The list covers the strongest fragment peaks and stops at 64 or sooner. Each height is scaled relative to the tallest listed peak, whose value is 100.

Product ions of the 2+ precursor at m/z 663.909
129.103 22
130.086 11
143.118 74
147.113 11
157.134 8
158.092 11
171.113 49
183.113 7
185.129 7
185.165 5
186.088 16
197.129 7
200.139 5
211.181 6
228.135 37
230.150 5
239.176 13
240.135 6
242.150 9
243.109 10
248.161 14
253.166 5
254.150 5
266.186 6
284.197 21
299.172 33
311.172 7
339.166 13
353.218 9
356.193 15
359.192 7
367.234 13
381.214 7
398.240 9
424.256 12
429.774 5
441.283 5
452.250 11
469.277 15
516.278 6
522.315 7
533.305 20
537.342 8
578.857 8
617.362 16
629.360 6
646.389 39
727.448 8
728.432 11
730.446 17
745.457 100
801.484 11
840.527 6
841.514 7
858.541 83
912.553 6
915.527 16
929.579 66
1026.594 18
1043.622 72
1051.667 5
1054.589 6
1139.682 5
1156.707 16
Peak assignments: y1 +K = 147.113 | y2 +T = 248.161 | y4 +RE = 533.305 | y5 +I = 646.389 | y6 +V = 745.457 | y7 +I = 858.541 | y7 2+ = 429.774 | y8 +A = 929.579 | y9 +N = 1043.622 | y9 2+ = 522.315 | y10 +L = 1156.707 | y10 2+ = 578.857 | b2 +GL = 171.113 | b3 +L = 284.197 | b4 +N = 398.240 | b5 +A = 469.277 | y1-H2O = 129.103 | y1-NH3 = 130.086 | y2-H2O = 230.150 | y3-H2O = 359.192 | y4-NH3 = 516.278 | y5-NH3 = 629.360 | y6-H2O = 727.448 | y6-NH3 = 728.432 | y7-H2O = 840.527 | y7-NH3 = 841.514 | y8-NH3 = 912.553 | y9-NH3 = 1026.594 | y10-NH3 = 1139.682 | b3-H2O = 266.186 | b4-NH3 = 381.214 | b5-NH3 = 452.250 | a2 = 143.118 | a5 = 441.283 | AI-CO internal = 157.134 | NA-CO internal = 158.092 | AI internal = 185.129 | NA internal = 186.088 | LN-CO internal = 200.139 | LN internal = 228.135 | LNA internal = 299.172
Matches:
#1 GLLNAIVIRETK, firm
Molecular formula: C59H107N17O17 | Organism: Mus musculus | Measured neutral mass: 1325.803 Da

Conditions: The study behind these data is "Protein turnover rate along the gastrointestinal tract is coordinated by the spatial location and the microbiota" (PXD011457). The origin of the sample is Mus musculus. Enzymatic digestion was performed using trypsin. Precursor fragmentation: HCD.